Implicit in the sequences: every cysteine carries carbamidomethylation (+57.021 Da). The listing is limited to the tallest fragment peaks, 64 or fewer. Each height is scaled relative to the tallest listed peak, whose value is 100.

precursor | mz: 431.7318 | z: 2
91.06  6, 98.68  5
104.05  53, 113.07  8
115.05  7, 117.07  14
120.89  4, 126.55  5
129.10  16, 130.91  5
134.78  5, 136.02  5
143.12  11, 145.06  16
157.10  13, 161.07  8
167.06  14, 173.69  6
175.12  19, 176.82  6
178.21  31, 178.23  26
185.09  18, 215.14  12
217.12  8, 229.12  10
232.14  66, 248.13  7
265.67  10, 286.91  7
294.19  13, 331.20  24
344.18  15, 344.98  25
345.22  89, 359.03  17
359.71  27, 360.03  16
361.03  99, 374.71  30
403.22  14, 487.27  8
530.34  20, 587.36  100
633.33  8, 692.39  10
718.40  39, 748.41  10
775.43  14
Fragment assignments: y1 = 175.12; y2 = 232.14; y3 = 345.22; y4 = 587.36; y4++ = 294.19; y5 = 718.40; y5++ = 359.71; y6 = 775.43; b2 = 145.06; a2 = 117.07; internal MK[+114.0429]I = 487.27; immonium M = 104.05
First choice: SGMK[+114.0429]IGR - secure
Mods: a diglycine remnant of ubiquitin on K4
Chemical formula: C34H63N13O11S
Calculated monoisotopic mass: 861.4491 Da
Mass error: -0.0 ppm
Explained intensity: 46%
Cleavages seen: 6 of 6
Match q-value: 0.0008
Protein match: Small ribosomal subunit protein uS11 (RPS14, P62263)
Protein's organism: Homo sapiens
Observed mass: 861.449 Da
Order not shown by the fragments: none

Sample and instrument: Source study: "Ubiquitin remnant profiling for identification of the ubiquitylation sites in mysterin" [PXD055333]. Sample from Homo sapiens. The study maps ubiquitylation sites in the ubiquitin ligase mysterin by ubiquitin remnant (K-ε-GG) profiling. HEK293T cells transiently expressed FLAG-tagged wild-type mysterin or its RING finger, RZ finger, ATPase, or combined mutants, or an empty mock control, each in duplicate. Experimental condition: strain: HEK293T; material: cells; genotype: mysterin wild type overexpression; extract: K-ε-GG ubiquitin remnant peptide enrichment. The peptides result from digestion with trypsin. Fragmentation was carried out by HCD, with Orbitrap Fusion Lumos as the instrument.